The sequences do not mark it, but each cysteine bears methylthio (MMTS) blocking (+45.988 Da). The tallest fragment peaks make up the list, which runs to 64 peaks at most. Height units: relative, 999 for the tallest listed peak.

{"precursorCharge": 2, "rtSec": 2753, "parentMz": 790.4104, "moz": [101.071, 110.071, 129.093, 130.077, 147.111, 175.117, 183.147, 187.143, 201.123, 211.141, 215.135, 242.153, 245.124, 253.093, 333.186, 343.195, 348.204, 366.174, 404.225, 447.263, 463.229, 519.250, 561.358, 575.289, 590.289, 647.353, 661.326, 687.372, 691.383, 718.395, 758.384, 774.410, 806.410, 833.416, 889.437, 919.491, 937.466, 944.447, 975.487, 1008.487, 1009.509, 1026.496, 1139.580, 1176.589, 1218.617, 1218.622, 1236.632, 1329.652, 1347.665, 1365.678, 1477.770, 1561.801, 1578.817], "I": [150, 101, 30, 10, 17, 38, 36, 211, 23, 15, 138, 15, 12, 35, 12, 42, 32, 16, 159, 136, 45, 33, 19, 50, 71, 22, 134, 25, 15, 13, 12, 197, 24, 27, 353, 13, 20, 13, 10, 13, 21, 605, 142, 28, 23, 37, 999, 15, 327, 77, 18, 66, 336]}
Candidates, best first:
  TLQ(deam)PLHDLAADAASR, probability 0.99
Mods: deamidation on Q3
Calculated mass: 1578.8002 Da
Neutral mass: 1578.806 Da
Peak identities: y1 at 175.117, y3 at 333.186, y4 at 404.225, y5 at 519.250, y6 at 590.289, y7 at 661.326, y8 at 774.410, y9 at 889.437, y10 at 1026.496, y11 at 1139.580, y12 at 1236.632, y13 at 1365.678, b6 at 691.383, b7 at 806.410, b8 at 919.491, b11 at 1176.589, y2-NH3 at 245.124, y10-H2O at 1008.487, y12-H2O at 1218.622, y13-H2O at 1347.665, a2 at 187.143, internal HD at 253.093, internal PLH at 348.204, internal LHD at 366.174, internal PLHD at 463.229, internal PLHDLA at 647.353, immonium H at 110.071

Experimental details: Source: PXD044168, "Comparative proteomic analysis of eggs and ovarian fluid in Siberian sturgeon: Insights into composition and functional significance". organism=Acipenser baerii. Digested with trypsin. MS/MS acquired on Orbitrap Exploris 480.